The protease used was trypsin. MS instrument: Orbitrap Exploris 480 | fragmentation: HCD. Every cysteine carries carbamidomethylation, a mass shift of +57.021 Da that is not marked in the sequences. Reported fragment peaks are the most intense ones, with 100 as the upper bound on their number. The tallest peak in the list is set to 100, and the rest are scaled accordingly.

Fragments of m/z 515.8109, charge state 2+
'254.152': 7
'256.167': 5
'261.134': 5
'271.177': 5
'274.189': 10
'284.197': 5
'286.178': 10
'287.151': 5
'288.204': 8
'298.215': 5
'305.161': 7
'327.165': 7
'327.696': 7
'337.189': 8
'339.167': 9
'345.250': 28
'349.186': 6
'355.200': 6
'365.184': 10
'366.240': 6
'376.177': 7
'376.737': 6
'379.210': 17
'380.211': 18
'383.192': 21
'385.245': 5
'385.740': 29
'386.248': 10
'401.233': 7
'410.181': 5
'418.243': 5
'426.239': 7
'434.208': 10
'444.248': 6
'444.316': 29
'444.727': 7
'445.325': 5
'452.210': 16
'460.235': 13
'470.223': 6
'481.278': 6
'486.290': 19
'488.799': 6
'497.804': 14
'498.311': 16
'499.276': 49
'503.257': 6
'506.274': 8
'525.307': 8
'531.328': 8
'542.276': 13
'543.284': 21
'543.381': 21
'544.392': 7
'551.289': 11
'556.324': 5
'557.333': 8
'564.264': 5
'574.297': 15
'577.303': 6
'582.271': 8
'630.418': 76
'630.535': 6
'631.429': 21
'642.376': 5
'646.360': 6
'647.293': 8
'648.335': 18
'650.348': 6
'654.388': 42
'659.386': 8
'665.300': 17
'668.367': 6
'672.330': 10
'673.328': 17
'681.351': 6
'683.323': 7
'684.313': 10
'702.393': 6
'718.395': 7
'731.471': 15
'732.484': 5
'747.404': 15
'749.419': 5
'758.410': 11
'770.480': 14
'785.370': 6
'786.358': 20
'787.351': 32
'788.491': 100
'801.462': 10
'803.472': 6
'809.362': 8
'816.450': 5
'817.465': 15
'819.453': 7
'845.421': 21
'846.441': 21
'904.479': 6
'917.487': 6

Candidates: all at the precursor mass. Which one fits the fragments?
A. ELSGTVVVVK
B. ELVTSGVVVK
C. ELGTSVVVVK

C, namely ELGTSVVVVK. Count of matched b and y ions: 4 for A, 3 for B and 7 for C.

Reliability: very high, 99%
Fragment assignments: internal SVV (286.178), internal VVV (298.215), y(3) (345.250), y(7)^2+ (366.240), b(4)-H2O (383.192), internal SVVV (385.245), y(8)-H2O^2+ (385.740), y(4) (444.316), b(5)-H2O (470.223), y(5) (543.381), y(6) (630.418), b(7)-H2O (668.367), y(7) (731.471), y(8)-H2O (770.480), y(8) (788.491)